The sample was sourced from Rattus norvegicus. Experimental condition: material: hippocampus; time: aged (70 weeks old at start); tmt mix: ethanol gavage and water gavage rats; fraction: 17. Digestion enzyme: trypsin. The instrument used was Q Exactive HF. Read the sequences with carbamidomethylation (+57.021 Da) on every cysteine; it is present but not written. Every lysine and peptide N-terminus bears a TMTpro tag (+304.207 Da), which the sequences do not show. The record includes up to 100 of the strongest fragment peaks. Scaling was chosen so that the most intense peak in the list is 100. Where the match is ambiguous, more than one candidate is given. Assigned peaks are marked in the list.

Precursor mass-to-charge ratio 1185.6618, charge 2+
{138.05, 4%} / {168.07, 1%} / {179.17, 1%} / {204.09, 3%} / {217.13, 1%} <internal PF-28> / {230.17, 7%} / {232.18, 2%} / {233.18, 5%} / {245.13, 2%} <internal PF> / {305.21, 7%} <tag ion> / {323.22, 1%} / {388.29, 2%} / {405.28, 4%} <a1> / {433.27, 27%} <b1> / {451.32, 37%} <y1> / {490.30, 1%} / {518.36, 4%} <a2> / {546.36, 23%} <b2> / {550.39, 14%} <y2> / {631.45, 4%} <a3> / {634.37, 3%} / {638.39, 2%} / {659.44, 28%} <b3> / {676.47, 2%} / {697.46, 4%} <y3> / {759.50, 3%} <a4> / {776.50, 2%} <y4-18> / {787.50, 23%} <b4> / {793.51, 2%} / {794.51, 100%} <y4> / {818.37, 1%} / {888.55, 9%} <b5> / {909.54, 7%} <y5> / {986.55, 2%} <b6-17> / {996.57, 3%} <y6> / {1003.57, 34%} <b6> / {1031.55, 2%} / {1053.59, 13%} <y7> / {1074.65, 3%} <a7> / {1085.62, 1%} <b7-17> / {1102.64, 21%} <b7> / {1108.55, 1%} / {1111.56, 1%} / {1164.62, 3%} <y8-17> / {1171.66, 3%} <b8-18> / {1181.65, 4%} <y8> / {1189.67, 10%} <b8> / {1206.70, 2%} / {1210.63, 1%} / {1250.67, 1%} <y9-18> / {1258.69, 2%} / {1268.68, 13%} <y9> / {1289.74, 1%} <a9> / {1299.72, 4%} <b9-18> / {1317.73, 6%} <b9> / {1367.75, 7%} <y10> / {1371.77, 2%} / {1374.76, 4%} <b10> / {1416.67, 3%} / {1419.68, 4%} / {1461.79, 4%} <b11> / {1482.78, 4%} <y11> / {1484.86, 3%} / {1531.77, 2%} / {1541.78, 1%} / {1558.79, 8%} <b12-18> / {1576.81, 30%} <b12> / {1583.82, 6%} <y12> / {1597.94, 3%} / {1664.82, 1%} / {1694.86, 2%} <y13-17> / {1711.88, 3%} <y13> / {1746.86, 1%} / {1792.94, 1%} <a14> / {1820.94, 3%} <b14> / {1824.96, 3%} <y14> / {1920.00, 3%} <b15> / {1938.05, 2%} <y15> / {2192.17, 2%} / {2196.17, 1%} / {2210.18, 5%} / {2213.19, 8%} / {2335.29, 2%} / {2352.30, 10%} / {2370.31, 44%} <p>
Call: QLLQTDVSQGSDPFVK
Match confidence: secure
Mods: only the fixed ones; Calculated monoisotopic mass: 2369.3088 Da; Share of listed intensity explained: 85%; Bonds covered: 15 of 15; Protein match: Synaptotagmin-17 (Syt17, Q62807); Organism: Rattus norvegicus; Observed mass: 2369.309 Da; Stretches of unproven order: none